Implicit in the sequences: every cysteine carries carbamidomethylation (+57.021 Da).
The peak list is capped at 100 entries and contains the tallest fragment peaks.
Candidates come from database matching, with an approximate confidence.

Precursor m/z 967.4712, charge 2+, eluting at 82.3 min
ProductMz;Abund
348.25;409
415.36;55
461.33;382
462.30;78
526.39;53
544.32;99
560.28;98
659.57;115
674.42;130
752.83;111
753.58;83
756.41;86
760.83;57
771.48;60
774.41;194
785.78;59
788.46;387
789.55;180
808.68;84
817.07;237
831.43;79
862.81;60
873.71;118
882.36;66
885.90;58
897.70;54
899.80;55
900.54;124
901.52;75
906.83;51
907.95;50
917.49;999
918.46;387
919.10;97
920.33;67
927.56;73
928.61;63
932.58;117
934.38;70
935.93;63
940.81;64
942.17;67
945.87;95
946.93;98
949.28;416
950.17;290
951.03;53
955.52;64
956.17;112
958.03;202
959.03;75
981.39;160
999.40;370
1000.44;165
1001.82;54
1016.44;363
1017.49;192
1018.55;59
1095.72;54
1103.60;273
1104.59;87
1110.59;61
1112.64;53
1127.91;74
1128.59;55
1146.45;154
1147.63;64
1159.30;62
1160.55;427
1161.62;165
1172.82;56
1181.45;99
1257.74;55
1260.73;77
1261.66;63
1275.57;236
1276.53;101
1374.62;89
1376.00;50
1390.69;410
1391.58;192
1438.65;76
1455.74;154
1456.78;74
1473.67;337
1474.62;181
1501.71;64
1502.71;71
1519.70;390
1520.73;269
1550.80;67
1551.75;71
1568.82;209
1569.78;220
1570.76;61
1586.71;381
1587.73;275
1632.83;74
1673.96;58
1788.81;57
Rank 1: TSIIEDDGSVENNVISNK
Reliability: 99%
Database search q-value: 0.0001; Neutral mass: 1932.928 Da
Fragment assignments: 348.25 = y3, 415.36 = b4, 461.33 = y4, 462.30 = y4 iso1, 526.39 = b5-H2O, 544.32 = b5, 560.28 = y5, 674.42 = y6, 756.41 = b7-H2O, 771.48 = y7-NH3, 774.41 = b7, 788.46 = y7, 789.55 = y7 iso1, 817.07 = y15²⁺, 831.43 = b8, 873.71 = y16²⁺, 900.54 = y8-NH3 or b9-H2O, 917.49 = y8, 999.40 = b10-H2O, 1000.44 = b10-H2O iso1, 1016.44 = y9, 1103.60 = y10, 1104.59 = y10 iso1, 1128.59 = b11-H2O, 1146.45 = b11, 1147.63 = b11 iso1, 1160.55 = y11, 1161.62 = y11 iso1, 1257.74 = y12-H2O, 1275.57 = y12, 1276.53 = y12 iso1, 1374.62 = b13, 1390.69 = y13, 1391.58 = y13 iso1, 1455.74 = b14-H2O, 1473.67 = b14, 1474.62 = b14 iso1, 1501.71 = y14-H2O, 1502.71 = y14-NH3, 1519.70 = y14, 1520.73 = y14 iso1, 1568.82 = b15-H2O, 1569.78 = b15-NH3, 1570.76 = b15-NH3 iso1, 1586.71 = b15, 1587.73 = b15 iso1, 1632.83 = y15

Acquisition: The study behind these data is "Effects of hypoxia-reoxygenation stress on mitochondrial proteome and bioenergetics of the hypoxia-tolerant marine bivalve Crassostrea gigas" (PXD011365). Sample organism: Magallana gigas. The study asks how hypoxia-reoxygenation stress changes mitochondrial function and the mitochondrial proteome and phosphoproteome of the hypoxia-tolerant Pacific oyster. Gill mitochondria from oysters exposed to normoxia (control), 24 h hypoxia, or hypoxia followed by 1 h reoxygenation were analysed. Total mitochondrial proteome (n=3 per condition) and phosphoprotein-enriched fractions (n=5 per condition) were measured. The protein sample was treated with trypsin for digestion. Acquired with CID fragmentation. Expect fragment mass errors of up to 0.5 m/z.